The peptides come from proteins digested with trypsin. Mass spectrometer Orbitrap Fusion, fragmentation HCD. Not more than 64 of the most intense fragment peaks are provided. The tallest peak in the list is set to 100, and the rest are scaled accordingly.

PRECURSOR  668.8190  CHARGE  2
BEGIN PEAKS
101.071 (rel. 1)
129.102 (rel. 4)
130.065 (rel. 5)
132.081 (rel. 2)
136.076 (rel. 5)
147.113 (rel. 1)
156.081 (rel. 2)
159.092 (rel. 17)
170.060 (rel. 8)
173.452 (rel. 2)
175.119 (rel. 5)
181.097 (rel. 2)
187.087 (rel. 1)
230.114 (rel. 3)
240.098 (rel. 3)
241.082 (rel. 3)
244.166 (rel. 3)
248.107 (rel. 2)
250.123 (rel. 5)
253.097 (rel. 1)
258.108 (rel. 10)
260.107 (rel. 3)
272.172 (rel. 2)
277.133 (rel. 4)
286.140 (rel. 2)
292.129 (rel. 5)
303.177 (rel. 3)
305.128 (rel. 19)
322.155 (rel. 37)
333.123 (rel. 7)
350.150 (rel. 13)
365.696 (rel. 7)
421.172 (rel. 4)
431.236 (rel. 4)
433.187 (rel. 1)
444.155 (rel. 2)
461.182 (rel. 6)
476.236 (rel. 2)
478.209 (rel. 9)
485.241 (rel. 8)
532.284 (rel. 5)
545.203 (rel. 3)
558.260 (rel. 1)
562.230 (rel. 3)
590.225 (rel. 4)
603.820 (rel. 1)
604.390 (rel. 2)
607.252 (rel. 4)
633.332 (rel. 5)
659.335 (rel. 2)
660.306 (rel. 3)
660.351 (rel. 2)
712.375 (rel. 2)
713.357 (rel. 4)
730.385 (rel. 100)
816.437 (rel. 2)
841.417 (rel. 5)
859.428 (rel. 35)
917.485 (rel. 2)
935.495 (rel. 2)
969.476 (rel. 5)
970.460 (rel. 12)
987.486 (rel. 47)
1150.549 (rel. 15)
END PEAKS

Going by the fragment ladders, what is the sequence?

The precursor has m/z 668.8190 and charge 2+, which gives a neutral mass of 1335.623 Da.

The y ladder begins at 19.018 (water plus a proton) and is read from the C-terminus:
y1 175.119: +156.101 = R
y2 303.177: +128.058 = Q
y3 431.236: +128.059 = Q
y4 532.284: +101.048 = T
y5 633.332: +101.048 = T
y6 730.385: +97.053 = P
y7 859.428: +129.043 = E
y8 987.486: +128.058 = Q
y9 1150.549: +163.063 = Y
The gap from the last y ion to the whole peptide (MH+) is 186.08, which corresponds to W

Reading the b ions from the N-terminus, with a proton (1.007) as the start:
b2 350.150: +349.143 = maybe W + Y; order not shown
b3 478.209: +128.059 = Q
b4 607.252: +129.043 = E

It matches WYQEPTTQQR, which is 1335.621 Da by calculation.

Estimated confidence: near certain, 99%
Interpreted peaks:
730.385 y(6)
987.486 y(8)
322.155 a(2)
859.428 y(7)
159.092 W immonium
1150.549 y(9)
350.150 b(2)
970.460 y(8)-17
258.108 internal-QE
478.209 b(3)
485.241 y(8)-18^2
365.696 y(6)^2
461.182 b(3)-17
841.417 y(7)-18
532.284 y(4)
633.332 y(5)
136.076 Y immonium
292.129 internal-YQ
969.476 y(8)-18
175.119 y(1)
713.357 y(6)-17
431.236 y(3)
421.172 internal-YQE
590.225 b(4)-17
607.252 b(4)
303.177 y(2)
230.114 internal-TQ
240.098 internal-QE-18
660.306 prec-17^2
712.375 y(6)-18
101.071 Q immonium